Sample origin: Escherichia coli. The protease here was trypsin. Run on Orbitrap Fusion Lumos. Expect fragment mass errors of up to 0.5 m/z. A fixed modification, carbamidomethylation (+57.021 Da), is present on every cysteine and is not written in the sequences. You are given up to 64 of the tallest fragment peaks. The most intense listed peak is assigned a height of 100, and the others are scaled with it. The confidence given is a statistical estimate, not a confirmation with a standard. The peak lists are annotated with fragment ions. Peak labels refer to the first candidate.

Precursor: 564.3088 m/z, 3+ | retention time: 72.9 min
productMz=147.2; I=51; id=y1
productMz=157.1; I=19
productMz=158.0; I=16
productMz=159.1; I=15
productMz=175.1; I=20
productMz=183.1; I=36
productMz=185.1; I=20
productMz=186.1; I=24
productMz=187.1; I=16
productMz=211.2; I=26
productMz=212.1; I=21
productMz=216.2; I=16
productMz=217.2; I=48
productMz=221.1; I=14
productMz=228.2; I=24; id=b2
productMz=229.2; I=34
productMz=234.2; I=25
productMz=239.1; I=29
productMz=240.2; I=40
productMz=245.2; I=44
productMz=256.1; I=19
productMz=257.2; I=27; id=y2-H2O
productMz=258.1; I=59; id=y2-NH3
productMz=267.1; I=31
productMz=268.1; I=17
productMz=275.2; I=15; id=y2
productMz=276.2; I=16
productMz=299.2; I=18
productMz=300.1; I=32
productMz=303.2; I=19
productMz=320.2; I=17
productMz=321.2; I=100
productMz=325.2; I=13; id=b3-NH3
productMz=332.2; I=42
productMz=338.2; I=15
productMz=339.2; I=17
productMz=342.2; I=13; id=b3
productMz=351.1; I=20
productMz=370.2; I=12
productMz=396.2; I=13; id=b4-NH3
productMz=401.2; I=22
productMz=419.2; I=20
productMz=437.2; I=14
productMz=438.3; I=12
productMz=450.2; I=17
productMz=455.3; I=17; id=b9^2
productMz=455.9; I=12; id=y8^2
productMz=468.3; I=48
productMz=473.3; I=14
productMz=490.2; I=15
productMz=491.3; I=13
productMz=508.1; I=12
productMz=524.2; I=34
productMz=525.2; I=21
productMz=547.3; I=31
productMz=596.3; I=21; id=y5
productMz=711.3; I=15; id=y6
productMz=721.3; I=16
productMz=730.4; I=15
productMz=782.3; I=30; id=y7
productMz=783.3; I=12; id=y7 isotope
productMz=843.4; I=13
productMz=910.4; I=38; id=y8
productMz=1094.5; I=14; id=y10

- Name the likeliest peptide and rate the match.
  LNNALAAIKADGTYQK
Probability: 99%
Alternative assignments: n/a

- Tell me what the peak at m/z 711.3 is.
  You are looking at y6 at m/z 711.3, which corresponds to the last 6 residues (DGTYQK), charge 1+.

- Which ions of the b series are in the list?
  b2, b3 and b9.

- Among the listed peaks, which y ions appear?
  y1, y2, y5, y6, y7, y8 and y10.

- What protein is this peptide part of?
  ABC transporter arginine-binding protein 1 (artJ, P30860), residues 220 to 235.